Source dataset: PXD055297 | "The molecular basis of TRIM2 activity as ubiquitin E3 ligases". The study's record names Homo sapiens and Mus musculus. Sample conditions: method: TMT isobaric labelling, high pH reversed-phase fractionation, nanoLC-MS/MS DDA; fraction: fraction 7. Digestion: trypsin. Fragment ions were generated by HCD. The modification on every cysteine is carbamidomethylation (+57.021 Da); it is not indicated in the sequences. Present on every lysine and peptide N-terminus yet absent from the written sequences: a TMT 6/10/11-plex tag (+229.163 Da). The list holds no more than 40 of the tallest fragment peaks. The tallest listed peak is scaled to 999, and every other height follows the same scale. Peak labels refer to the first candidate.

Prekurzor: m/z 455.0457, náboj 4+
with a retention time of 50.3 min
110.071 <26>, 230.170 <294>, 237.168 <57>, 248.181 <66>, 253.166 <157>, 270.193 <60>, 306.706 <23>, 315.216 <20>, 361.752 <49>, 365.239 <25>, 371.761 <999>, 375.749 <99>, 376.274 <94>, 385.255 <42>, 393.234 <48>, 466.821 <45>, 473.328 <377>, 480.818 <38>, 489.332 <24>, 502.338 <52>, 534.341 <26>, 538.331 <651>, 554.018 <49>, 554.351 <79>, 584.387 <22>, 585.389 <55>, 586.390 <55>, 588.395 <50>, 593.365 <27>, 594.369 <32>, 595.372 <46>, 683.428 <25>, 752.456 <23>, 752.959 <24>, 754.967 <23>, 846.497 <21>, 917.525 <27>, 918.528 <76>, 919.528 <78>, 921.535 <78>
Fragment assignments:
mz,ion
371.76,y4++
538.33,b5++
473.33,y2
230.17,cleaved tag
375.75,b2++
376.27,y1
270.19,int(LR)
237.17,y2++
393.23,b1
480.82,b4++
534.34,y7++
365.24,a1
683.43,int(KPLD)
306.71,y3-NH3++
315.22,y3++
Top candidate: YKPLDLRPK
Confidence in the match: 99%
Other contenders: nothing close
Calculated mass: 1816.1543 Da
Mass error: -0.3 ppm
Matched intensity: 70%
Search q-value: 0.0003
Precursor neutral mass: 1816.154 Da